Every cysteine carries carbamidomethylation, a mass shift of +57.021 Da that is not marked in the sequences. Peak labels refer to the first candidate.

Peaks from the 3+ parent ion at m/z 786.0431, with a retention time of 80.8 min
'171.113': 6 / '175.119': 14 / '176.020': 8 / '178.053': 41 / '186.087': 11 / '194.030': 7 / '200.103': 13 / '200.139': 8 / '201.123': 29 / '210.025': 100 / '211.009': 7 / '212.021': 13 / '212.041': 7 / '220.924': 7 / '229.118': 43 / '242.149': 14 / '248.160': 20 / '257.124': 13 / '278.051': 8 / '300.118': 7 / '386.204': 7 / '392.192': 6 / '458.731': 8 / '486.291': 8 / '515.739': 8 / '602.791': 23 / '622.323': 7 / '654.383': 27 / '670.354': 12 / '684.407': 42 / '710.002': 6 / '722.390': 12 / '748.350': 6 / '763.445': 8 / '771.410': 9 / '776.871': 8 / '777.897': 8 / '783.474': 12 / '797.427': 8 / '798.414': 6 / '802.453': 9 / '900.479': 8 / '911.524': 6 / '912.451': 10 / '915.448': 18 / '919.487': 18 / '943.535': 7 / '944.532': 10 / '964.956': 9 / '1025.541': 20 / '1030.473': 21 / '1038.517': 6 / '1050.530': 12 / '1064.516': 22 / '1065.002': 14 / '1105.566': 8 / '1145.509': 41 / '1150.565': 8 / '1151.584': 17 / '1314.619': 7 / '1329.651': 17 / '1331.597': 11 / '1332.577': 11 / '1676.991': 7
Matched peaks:
y2: 248.160
y7: 771.410
y7^2: 386.204
y9: 915.448
y10: 1030.473
y10^2: 515.739
y11: 1145.509
y12: 1331.597
y19^2: 964.956
y21^2: 1064.516
b2: 229.118
b7: 670.354
b9: 798.414
b10: 912.451
b11: 1025.541
a2: 201.123
internal-AQG: 257.124
ID: VEAQGGKGANLWDDGSTHDAVTK, 0.99
Calculated monoisotopic mass: 2355.1091 Da | Mass error: -0.7 ppm | Bond coverage: 11 of 22 | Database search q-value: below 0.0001 | Observed mass: 2355.107 Da

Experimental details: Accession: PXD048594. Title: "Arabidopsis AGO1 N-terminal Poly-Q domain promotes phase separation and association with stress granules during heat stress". Origin (species): Arabidopsis thaliana. GFP-AGO1 was immunoprecipitated from Arabidopsis seedlings after 1 h heat stress at 37°C and its interacting proteins were identified by mass spectrometry. Enrichment was measured against Col-0 and GFP-only control IPs. enzyme=trypsin. The instrument in this experiment was Q Exactive Plus.